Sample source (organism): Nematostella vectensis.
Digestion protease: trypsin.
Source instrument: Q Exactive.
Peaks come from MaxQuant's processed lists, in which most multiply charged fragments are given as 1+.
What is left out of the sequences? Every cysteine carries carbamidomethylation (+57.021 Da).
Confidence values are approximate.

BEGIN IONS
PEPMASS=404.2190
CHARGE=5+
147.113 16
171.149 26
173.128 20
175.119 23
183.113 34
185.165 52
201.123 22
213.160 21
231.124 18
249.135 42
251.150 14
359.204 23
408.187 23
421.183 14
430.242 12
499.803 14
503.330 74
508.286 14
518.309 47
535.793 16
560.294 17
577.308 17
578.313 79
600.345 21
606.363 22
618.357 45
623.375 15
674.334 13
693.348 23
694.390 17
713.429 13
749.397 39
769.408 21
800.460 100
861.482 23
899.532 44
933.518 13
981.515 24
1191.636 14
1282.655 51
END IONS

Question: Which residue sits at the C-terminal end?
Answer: K (lysine).

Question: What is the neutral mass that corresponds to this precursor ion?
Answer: The calculation (m/z − 1.00728) × 5 returns 2016.059 Da.

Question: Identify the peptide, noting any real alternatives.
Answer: KHLEINPDHAIMDSLRK 99%

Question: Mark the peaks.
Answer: y1 at 147.113; b2-NH3 at 249.135; b6-H2O^2 at 359.204; int(PDHA) at 421.183; y4 at 503.330; b4 at 508.286; y9^2 at 535.793; y5-H2O at 600.345; y5 at 618.357; y6 at 749.397; y8 at 933.518; y11 at 1282.655

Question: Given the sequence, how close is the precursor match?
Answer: Theoretical m/z 404.2188; mass error +0.6 ppm.